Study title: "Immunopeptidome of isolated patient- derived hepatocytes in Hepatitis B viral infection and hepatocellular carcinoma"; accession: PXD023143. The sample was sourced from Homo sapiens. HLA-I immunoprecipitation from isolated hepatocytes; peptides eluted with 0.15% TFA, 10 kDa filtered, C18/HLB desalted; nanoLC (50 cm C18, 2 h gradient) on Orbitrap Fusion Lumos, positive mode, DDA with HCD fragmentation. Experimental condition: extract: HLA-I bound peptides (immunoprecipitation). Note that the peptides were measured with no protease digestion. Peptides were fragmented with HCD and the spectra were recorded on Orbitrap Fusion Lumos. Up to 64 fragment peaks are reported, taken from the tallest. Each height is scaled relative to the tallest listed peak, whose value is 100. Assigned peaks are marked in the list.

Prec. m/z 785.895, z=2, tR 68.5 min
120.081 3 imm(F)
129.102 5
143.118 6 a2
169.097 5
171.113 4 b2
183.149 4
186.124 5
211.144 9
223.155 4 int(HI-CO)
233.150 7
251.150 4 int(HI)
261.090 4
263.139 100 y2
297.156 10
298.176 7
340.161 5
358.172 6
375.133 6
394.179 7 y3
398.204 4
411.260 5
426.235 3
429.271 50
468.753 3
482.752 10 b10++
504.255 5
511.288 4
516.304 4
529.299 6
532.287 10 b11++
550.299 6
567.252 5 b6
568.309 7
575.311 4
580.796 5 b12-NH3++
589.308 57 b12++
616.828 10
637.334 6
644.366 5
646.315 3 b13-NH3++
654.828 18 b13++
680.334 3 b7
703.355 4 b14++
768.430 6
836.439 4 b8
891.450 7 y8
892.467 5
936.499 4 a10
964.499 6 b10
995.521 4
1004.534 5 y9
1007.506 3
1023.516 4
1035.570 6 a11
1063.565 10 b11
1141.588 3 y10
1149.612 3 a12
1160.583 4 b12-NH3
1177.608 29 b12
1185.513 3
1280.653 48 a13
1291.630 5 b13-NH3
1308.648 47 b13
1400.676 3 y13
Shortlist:
  GLDSGHIRGAVNMPF	near certain, 99%
Mods: none; Formula: C68H107N21O20S; Calculated monoisotopic mass: 1569.7722 Da; Explained intensity: 66%; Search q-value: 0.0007; From protein: Thiosulfate sulfurtransferase (TST, Q16762); Location: 199-213; Taxon: Homo sapiens